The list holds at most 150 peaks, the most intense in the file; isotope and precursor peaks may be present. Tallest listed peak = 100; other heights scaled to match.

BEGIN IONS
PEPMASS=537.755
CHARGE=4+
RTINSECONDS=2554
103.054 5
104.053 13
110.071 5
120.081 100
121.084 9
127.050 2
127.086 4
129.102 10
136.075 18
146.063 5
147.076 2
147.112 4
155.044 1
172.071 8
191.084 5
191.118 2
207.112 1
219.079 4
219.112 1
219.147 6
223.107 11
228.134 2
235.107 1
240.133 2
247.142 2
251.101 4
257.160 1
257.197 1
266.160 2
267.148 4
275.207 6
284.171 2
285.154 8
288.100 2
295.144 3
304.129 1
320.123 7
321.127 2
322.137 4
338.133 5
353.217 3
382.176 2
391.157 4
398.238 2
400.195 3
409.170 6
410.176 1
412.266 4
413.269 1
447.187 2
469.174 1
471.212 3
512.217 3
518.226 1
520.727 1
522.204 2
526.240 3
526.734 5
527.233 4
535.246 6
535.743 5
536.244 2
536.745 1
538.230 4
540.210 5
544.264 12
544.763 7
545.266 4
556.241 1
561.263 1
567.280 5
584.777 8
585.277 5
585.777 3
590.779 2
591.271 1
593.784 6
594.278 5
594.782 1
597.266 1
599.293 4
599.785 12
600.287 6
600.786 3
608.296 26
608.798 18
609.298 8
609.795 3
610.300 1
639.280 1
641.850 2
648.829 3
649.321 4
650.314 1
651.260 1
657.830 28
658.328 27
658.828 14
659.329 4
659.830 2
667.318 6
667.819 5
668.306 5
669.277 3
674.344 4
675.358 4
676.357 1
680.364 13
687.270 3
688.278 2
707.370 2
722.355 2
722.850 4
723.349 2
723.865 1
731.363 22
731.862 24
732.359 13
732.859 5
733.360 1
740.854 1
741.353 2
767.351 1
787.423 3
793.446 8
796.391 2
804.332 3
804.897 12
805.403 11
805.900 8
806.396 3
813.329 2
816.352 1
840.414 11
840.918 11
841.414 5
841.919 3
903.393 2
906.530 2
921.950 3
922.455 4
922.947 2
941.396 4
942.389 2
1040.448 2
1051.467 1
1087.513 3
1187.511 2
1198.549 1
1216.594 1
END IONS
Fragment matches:
- 147.112: y1 +K
- 275.207: y2 +K
- 412.266: y3 +H
- 544.264: y8(2+)
- 608.296: y9(2+) +Q
- 657.830: y10(2+) +V
- 731.363: y11(2+) +F
- 804.897: y12(2+) +F
- 840.414: y13(2+) +A
- 921.950: y14(2+) +Y
- 219.079: b2 +MS
- 469.174: b4 +SY
- 540.210: b5 +A
- 129.102: y1-H2O
- 257.197: y2-H2O
- 1198.549: y9-NH3
- 599.293: y9-H2O(2+)
- 599.785: y9-NH3(2+)
- 648.829: y10-H2O(2+)
- 649.321: y10-NH3(2+)
- 722.355: y11-H2O(2+)
- 722.850: y11-NH3(2+)
- 796.391: y12-NH3(2+)
- 288.100: b3-H2O
- 522.204: b5-H2O
- 191.084: a2
- 512.217: a5
- 191.118: int(AF-CO)
- 207.112: int(YA-CO)
- 219.112: int(AF)
- 219.147: int(FV-CO)
- 223.107: int(SY-CO)
- 228.134: int(VQ)
- 235.107: int(YA)
- 247.142: int(FV)
- 251.101: int(SY)
- 266.160: int(HK)
- 267.148: int(FF-CO)
- 295.144: int(FF)
- 304.129: int(SYA-H2O)
- 320.123: int(SSY-H2O)
- 322.137: int(SYA)
- 338.133: int(SSY)
- 382.176: int(YAF)
- 409.170: int(SSYA)
- 104.053: imm M
- 110.071: imm H
- 120.081: imm F
- 136.075: imm Y
- 121.084: imm F isotope
- 321.127: int(SSY-H2O) isotope
- 410.176: int(SSYA) isotope
- 413.269: y3 isotope
- 544.763: y8(2+) isotope
- 545.266: y8(2+) 2nd isotope
- 600.287: y9-NH3(2+) isotope
- 600.786: y9-NH3(2+) 2nd isotope
- 608.798: y9(2+) isotope
- 609.298: y9(2+) 2nd isotope
- 609.795: y9(2+) 3rd isotope
- 658.328: y10(2+) isotope
- 658.828: y10(2+) 2nd isotope
- 659.329: y10(2+) 3rd isotope
- 723.349: y11-NH3(2+) isotope
- 731.862: y11(2+) isotope
- 732.359: y11(2+) 2nd isotope
- 732.859: y11(2+) 3rd isotope
- 805.403: y12(2+) isotope
- 805.900: y12(2+) 2nd isotope
- 806.396: y12(2+) 3rd isotope
- 840.918: y13(2+) isotope
- 841.414: y13(2+) 2nd isotope
- 841.919: y13(2+) 3rd isotope
- 922.455: y14(2+) isotope
Match: MSSYAFFVQTC[Carbamidomethyl]REEHKK [highly likely]
Mods: carbamidomethylation on C11 | Observed mass: 2146.991 Da | Order taken from the database: M1-S2, T10-E14

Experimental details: Biological source: Homo sapiens. Sample conditions: extract: whole proteome; method: triplex SILAC (light/medium/heavy), basic reversed-phase fractionation, Q Exactive; silac mix: light lenalidomide 1 uM, medium lenalidomide 10 uM, heavy DMSO; fraction: 16. Proteins were subjected to digestion with trypsin. Dissociation method: HCD.